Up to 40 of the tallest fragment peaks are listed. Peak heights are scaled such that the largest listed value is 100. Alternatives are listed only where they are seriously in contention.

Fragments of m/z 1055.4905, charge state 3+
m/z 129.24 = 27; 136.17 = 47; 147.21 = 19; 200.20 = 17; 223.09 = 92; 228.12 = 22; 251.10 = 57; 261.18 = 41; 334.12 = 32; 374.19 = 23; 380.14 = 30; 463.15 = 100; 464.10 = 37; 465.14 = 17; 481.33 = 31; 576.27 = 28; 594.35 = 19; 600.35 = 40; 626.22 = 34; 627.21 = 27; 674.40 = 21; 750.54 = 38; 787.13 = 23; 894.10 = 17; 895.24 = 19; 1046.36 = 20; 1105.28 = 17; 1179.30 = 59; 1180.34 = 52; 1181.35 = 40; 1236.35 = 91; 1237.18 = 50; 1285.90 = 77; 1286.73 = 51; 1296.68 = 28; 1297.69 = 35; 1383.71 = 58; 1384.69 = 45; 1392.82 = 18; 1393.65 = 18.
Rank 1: SYETLVDFDN(deam)HLDDIRNDWTNPEINK
How sure: very low
Other possibilities: SYETLVDFDNHLDDIRNDWTN(deam)PEINK - very low; SYETLVDFDNHLDDIRN(deam)DWTNPEINK - very low; SYETLVDFDNHLDDIRNDWTNPEINK selected as M+1 - very low
Fragment assignments, taking the likeliest candidate:
m/z 129.24 = 27 [?]; 136.17 = 47 [immonium Y]; 147.21 = 19 [y1]; 200.20 = 17 [?]; 223.09 = 92 [a2]; 228.12 = 22 [?]; 251.10 = 57 [b2]; 261.18 = 41 [y2]; 334.12 = 32 [?]; 374.19 = 23 [y3]; 380.14 = 30 [b3]; 463.15 = 100 [b4-H2O]; 464.10 = 37 [b4-H2O isotope]; 465.14 = 17 [?]; 481.33 = 31 [b4]; 576.27 = 28 [b5-H2O]; 594.35 = 19 [b5]; 600.35 = 40 [y5]; 626.22 = 34 [?]; 627.21 = 27 [?]; 674.40 = 21 [?]; 750.54 = 38 [y12^2+]; 787.13 = 23 [?]; 894.10 = 17 [?]; 895.24 = 19 [?]; 1046.36 = 20 [?]; 1105.28 = 17 [y18^2+]; 1179.30 = 59 [y19^2+]; 1180.34 = 52 [?]; 1181.35 = 40 [?]; 1236.35 = 91 [y20^2+]; 1237.18 = 50 [?]; 1285.90 = 77 [y21^2+]; 1286.73 = 51 [?]; 1296.68 = 28 [?]; 1297.69 = 35 [?]; 1383.71 = 58 [?]; 1384.69 = 45 [?]; 1392.82 = 18 [?]; 1393.65 = 18 [?].

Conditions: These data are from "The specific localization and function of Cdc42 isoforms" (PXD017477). The sample originates from Homo sapiens. GFP-Trap pull-down from transfected HEK cell lysates, on-bead trypsin/LysC digestion, C18 StageTip desalting; nanoLC C18 50 cm, 100 min gradient, Orbitrap Fusion with HCD and ion-trap MS/MS; Sequest HT/Proteome Discoverer search results (.msf). Sample conditions: strain: HEK; material: cell lysate; extract: GFP-Trap immunoprecipitation, on-bead trypsin/LysC digest; time: 2 days after transfection. The proteins were cleaved with trypsin. Fragmentation by HCD; spectra measured on Orbitrap Fusion. The fragment scans are low resolution (about ±0.5 m/z).